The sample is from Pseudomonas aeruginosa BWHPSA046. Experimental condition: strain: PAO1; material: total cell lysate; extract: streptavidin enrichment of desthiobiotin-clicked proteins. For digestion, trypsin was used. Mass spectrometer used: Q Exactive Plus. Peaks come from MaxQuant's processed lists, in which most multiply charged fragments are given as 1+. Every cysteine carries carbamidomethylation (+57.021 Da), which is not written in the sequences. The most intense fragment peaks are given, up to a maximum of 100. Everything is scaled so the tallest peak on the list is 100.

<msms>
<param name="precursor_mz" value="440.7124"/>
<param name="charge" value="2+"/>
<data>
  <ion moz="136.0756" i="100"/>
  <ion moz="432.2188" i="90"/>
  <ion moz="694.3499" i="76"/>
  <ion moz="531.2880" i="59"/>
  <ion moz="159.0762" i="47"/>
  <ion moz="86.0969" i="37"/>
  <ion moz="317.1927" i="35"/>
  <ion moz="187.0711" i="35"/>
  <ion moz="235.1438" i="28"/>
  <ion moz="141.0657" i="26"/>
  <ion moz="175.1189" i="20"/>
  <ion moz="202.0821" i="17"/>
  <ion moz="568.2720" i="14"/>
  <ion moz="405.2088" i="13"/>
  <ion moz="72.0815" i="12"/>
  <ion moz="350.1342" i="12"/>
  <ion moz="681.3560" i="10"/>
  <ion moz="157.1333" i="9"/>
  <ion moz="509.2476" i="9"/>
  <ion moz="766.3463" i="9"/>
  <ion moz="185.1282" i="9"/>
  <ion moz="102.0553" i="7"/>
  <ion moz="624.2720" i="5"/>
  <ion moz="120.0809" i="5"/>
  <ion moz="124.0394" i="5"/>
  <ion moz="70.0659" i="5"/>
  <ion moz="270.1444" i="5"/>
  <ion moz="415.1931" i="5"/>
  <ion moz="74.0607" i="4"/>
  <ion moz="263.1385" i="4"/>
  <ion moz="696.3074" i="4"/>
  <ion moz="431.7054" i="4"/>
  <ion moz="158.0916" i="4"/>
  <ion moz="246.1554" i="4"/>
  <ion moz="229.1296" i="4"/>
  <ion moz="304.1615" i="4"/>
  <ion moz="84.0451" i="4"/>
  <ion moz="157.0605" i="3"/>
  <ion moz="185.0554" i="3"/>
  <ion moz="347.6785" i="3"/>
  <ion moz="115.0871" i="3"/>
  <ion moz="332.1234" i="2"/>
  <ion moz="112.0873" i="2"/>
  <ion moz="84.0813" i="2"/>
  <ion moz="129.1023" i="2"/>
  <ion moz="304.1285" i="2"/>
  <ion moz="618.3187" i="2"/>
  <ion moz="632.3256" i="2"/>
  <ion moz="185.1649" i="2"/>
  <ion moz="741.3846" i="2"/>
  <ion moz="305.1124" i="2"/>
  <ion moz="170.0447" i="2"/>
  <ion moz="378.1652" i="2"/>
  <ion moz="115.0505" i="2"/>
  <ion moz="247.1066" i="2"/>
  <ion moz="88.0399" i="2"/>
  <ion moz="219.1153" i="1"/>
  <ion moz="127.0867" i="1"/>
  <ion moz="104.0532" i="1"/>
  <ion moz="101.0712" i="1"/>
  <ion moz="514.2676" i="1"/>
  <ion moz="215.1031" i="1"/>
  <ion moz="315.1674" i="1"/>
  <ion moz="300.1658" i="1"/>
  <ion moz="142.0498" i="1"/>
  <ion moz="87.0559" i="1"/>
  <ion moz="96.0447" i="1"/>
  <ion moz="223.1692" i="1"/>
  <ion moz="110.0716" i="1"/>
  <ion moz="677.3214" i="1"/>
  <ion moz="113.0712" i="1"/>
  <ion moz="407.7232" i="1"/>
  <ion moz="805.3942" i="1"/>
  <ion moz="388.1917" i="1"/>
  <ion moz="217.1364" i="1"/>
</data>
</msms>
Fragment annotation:
175.1189 y(1)
246.1554 y(2)
317.1927 y(3)
432.2188 y(4)
531.2880 y(5)
694.3499 y(6)
347.6785 y(6)++
187.0711 b(2)
350.1342 b(3)
158.0916 y(1)-NH3
229.1296 y(2)-NH3
300.1658 y(3)-NH3
415.1931 y(4)-NH3
677.3214 y(6)-NH3
332.1234 b(3)-H2O
159.0762 a(2)
431.7054 prec-H2O++
215.1031 internal VD
235.1438 internal YV-CO
263.1385 internal YV
378.1652 internal YVD
72.0815 imm V
84.0451 imm E-H2O
88.0399 imm D
102.0553 imm E
112.0873 imm R-NH3
136.0756 imm Y
Rank 1: GEYVDAAR
Estimated confidence: 99%
Modified residues: none
Formula: C37H57N11O14
Backbone bonds with an ion: 6 of 7
Protein match: NADH-quinone oxidoreductase subunit F (nuoF, Q9I0J7)
Protein positions: 142-149
Observed mass: 879.410 Da
Residues whose order the peaks leave open: G1-E2